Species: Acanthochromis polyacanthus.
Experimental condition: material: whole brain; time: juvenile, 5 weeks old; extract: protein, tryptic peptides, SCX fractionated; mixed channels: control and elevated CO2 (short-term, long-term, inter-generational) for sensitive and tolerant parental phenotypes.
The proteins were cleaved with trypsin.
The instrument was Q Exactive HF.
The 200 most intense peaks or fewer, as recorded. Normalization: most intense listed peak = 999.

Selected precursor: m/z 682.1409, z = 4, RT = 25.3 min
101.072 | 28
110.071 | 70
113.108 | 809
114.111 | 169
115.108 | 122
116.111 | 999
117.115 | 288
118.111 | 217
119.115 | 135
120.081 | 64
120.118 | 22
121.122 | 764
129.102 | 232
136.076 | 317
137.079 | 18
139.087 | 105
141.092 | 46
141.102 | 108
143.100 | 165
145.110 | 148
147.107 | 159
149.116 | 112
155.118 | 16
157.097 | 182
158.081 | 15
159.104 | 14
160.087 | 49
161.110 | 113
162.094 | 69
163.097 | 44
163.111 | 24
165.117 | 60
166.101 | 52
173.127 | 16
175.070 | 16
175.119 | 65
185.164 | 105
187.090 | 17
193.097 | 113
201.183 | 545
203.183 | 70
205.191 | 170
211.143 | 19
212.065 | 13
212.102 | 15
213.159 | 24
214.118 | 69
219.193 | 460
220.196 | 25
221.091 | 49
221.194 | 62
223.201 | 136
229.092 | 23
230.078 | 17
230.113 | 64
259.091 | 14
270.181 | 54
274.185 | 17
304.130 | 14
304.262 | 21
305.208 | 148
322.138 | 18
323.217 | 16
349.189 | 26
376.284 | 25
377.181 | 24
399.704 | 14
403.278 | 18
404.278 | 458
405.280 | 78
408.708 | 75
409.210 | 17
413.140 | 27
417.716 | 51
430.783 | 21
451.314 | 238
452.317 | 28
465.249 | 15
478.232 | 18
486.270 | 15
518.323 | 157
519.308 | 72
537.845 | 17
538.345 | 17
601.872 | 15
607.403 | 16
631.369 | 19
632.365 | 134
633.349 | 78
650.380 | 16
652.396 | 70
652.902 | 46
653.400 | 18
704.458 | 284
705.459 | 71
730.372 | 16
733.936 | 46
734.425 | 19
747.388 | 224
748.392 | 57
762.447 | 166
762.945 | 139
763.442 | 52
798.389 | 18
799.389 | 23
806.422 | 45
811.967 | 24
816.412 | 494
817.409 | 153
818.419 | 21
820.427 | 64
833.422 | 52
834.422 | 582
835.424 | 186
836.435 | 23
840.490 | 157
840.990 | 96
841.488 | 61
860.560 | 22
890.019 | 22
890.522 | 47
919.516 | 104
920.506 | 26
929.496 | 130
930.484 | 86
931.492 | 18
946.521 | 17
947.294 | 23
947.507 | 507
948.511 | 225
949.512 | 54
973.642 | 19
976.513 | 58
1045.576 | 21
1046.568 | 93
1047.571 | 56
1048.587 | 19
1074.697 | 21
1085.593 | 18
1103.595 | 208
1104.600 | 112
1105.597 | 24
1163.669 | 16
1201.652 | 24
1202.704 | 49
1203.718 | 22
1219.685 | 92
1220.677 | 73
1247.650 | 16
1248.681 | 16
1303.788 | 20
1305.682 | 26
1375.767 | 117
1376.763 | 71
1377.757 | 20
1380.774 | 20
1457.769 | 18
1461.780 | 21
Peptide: [iTRAQ8plex]-VNNN[Deamidated]SLVGVGYTQTLRPGVK[iTRAQ8plex]
P(correct): 45%
Alternatives: [iTRAQ8plex]-VNN[Deamidated]NSLVGVGYTQTLRPGVK[iTRAQ8plex] [30%]; [iTRAQ8plex]-VN[Deamidated]NNSLVGVGYTQTLRPGVK[iTRAQ8plex] [25%]
Positional isomers that this scan does not fully resolve.
Protein match: Non-selective voltage-gated ion channel VDAC2 (A0A3Q1EJC2)
Peak labels, taking the likeliest candidate: 116.11: tag reporter, 113.11: tag reporter, 121.12: tag reporter, 834.42: b5, 947.51: b6, 816.41: b5-18, 404.28: b1, 136.08: imm Y, 117.12: tag reporter, 704.46: y4, 451.31: y1, 129.10: internal VG-28, 948.51: b6 13C, 747.39: b4, 118.11: tag reporter, 1103.60: b8, 835.42: b5 13C, 157.10: internal VG, 114.11: tag reporter, 762.45: y11^2, 840.49: y13^2, 518.32: b2, 817.41: b5-18 13C, 305.21: tag ion, 762.95: y11^2 13C, 119.12: tag reporter, 632.37: b3, 929.50: b6-18, 115.11: tag reporter, 193.10: internal GY-28, 1104.60: b8 13C, 185.16: internal LV-28, 919.52: a6, 840.99: y13^2 13C, 1046.57: b7, 930.48: b6-17, 405.28: b1 13C, 705.46: y4 13C, 652.40: y9^2, 214.12: internal GVG, 230.11: internal TQ, 841.49: y13^2 13C2, 748.39: b4 13C, 1047.57: b7 13C, 270.18: internal LVG, 949.51: b6 13C2, 763.44: y11^2 13C2, 221.09: internal GY, 652.90: y9^2 13C, 733.94: y10^2, 806.42: a5, 452.32: y1 13C, 101.07: imm Q, 376.28: a1, 213.16: internal LV, 811.97: y12^2, 377.18: internal GVGY, 1105.60: b8 13C2, 229.09: internal NN, 860.56: y5, 890.02: y14^2, 120.12: tag reporter, 1074.70: y7, 818.42: b5-18 13C2, 430.78: y5^2, 1303.79: y9, 631.37: y15^3, 973.64: y6, 1085.59: b8-18, 137.08: imm Y 13C, 653.40: y9^2 13C2, 931.49: b6-17 13C, 322.14: internal GYT, 538.35: y7^2 13C, 537.85: y7^2, 230.08: internal NN[Deamidated], 607.40: y3, 730.37: b4-17, 601.87: y8^2, 212.10: internal TQ-18, 304.13: internal GYT-18